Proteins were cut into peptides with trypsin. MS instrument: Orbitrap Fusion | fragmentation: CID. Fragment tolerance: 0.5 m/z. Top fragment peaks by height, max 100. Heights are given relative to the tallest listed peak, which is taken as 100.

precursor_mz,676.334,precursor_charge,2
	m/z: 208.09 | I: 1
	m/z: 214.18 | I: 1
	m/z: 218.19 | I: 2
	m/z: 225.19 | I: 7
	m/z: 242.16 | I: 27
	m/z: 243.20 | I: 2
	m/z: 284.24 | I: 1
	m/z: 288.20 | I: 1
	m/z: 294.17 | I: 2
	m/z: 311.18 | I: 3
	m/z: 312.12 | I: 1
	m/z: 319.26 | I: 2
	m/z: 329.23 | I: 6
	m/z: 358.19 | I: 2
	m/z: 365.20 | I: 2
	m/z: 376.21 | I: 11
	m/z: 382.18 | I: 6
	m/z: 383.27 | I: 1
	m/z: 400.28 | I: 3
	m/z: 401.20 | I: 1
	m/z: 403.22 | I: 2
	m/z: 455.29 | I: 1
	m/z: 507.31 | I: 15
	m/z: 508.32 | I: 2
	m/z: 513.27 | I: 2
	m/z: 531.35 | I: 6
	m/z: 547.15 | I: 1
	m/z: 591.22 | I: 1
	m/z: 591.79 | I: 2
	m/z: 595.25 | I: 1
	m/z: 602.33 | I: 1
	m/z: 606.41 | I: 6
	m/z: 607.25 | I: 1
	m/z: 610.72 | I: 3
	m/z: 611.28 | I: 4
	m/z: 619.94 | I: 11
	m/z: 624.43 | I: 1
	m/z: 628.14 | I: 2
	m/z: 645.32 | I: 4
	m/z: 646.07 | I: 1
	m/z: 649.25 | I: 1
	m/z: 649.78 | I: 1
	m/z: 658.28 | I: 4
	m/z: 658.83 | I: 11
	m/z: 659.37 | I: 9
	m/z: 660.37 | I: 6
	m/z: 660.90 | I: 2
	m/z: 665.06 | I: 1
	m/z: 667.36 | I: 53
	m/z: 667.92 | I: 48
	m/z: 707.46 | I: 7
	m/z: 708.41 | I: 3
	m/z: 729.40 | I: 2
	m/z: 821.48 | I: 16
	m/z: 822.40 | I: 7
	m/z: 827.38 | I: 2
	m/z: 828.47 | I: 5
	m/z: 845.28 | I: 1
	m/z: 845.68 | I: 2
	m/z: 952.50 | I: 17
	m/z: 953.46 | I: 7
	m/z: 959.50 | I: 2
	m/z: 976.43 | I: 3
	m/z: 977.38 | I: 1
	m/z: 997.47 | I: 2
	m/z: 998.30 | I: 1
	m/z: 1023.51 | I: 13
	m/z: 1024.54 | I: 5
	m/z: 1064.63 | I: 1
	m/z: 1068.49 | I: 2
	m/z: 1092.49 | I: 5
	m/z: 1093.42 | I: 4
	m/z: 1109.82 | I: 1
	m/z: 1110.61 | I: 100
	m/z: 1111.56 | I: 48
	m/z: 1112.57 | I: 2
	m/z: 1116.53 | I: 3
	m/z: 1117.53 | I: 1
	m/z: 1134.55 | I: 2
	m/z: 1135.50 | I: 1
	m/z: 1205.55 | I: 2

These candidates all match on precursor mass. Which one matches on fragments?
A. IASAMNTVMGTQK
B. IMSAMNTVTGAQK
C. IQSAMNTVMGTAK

C, sequence IQSAMNTVMGTAK. Matched b and y ions stand at 4 for A, 3 for B and 20 for C.

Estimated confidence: 99%
Assigned peaks:
* 225.19 = b2-17
* 242.16 = b2
* 311.18 = b3-18
* 329.23 = b3
* 376.21 = y4
* 382.18 = b4-18
* 400.28 = b4
* 507.31 = y5
* 508.32 = y5 isotope
* 513.27 = b5-18
* 531.35 = b5
* 606.41 = y6
* 607.25 = y6 isotope
* 619.94 = y12^2
* 645.32 = b6
* 667.36 = precursor-18^2
* 707.46 = y7
* 708.41 = y7 isotope
* 821.48 = y8
* 822.40 = y8 isotope
* 828.47 = b8-17
* 952.50 = y9
* 953.46 = y9 isotope
* 959.50 = b9-17
* 976.43 = b9
* 977.38 = b9 isotope
* 1023.51 = y10
* 1024.54 = y10 isotope
* 1092.49 = y11-18
* 1110.61 = y11
* 1111.56 = y11 isotope
* 1116.53 = b11-18
* 1134.55 = b11
* 1135.50 = b11 isotope